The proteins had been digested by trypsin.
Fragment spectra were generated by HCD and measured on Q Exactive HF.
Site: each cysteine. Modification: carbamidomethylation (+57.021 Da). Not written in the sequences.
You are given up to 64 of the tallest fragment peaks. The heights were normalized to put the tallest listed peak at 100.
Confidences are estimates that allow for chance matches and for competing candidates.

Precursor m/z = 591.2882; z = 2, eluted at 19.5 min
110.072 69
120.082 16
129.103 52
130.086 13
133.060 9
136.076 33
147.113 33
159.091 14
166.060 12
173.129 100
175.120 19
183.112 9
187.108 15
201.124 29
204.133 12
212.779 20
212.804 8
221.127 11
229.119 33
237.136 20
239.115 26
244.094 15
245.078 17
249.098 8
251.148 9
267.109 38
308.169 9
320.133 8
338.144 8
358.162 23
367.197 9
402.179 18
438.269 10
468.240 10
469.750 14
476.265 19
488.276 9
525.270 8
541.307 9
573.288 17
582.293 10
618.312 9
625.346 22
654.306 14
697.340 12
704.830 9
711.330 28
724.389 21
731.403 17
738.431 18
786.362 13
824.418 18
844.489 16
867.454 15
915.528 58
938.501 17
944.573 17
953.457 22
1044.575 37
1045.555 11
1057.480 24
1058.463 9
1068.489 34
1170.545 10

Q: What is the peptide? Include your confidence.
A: IDEINETYGK (prob. 99%)

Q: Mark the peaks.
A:
y1-18	129.103
y1-17	130.086
imm Y	136.076
y1	147.113
y2-17	187.108
a2	201.124
y2	204.133
b2	229.119
b3	358.162
y3	367.197
y4	468.240
y6	711.330
y7	824.418
y8	953.457
y9	1068.489
Likely co-fragmented peptide: HEALLSEVQR/2 at m/z 591.32, with y1 175.120, b2 267.109, b3 338.144, y6 731.403, y7 844.489, y8 915.528, y9 1044.575